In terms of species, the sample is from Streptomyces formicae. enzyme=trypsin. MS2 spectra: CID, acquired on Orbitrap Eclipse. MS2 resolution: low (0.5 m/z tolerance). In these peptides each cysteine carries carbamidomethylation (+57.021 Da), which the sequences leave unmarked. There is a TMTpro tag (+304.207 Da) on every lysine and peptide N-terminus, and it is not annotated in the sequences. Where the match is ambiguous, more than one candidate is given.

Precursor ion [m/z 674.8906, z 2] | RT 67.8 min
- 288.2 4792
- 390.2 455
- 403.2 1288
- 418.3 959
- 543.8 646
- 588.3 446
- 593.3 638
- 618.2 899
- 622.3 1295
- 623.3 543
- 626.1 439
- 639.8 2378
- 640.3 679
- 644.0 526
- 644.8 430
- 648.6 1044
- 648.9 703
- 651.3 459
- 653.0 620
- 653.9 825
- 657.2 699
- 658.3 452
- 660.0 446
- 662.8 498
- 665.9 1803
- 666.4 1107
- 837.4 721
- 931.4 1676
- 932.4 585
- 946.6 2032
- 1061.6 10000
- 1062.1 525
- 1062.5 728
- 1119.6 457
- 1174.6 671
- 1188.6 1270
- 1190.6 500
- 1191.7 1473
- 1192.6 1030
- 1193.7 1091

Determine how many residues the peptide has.
Residue count: 10.

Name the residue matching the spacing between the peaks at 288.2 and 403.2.
That is a gap of 115.0, so it matches aspartate (D) (residue mass 115.0).

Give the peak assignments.
y2 +IR = 288.2, y3 +D = 403.2, y9 = 931.4, b1 +I = 418.3, b3 +GL = 588.3, b7 = 946.6, b8 +D = 1061.6, b9 +I = 1174.6, a1 = 390.2, precursor-H2O 2+ = 665.9, y9 iso1 = 932.4

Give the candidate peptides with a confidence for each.
  IGLATADDIR (98%)